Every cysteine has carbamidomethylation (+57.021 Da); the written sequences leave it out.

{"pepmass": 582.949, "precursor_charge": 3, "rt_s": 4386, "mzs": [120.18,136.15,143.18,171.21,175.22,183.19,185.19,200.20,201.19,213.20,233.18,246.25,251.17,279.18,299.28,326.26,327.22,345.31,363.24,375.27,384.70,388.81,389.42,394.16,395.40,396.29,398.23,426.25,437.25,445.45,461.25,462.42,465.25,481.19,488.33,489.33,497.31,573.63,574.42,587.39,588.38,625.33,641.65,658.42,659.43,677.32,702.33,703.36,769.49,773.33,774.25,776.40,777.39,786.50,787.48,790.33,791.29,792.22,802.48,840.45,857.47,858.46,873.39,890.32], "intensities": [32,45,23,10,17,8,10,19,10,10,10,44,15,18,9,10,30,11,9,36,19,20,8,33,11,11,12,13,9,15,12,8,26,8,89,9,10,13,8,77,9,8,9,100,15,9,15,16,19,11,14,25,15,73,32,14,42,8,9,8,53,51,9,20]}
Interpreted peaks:
mz,ion
175.22,y1 +R
246.25,y2 +A
375.27,y3 +E
488.33,y4 +I
587.39,y5 +V
658.42,y6 +A
786.50,y7 +Q
857.47,y8 +A
279.18,b2 +YD
394.16,b3 +D
465.25,b4 +A
677.32,b6 +PS(fo)
791.29,b7 +N
890.32,b8 +V
481.19,b9(2+) +A
769.49,y7-17
840.45,y8-17
773.33,b7-18
774.25,b7-17
251.17,a2
136.15,Imm-Y
489.33,y4+i
588.38,y5+i
659.43,y6+i
787.48,y7+i
792.22,b7+i
Suggested sequence: YDDAPS(fo)NVAQAVIEAR [0.85]
Modifications: formylation on S6; Chemical formula: C74H115N21O28; Stretches of unproven order: Y1-D2, P5-S6

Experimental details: The sample was digested using trypsin. MS used: Orbitrap Fusion Lumos. Low-resolution MS/MS; allow 0.5 m/z on fragment masses.